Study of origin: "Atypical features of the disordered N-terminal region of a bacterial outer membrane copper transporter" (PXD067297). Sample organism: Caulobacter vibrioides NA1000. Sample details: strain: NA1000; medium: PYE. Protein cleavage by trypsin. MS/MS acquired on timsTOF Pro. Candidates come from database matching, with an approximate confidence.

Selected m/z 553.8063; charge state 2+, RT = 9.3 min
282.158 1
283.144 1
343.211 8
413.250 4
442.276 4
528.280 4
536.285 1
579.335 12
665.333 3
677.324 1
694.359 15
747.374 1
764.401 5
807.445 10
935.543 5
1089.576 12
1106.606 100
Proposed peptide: GNKIDHVPAR - almost certain, 99%
Modified residues: none; Monoisotopic mass: 1105.5992 Da; Mass error: -1.1 ppm; Intensity explained: 93%; Backbone bonds with an ion: 6 of 9; Taxon: Caulobacter vibrioides
Explained peaks:
282.158	b3-H2O
283.144	b3-NH3
343.211	y3
413.250	b4
442.276	y4
528.280	b5
579.335	y5
665.333	b6
677.324	y6-NH3
694.359	y6
747.374	b7-NH3
764.401	b7
807.445	y7
935.543	y8
1106.606	parent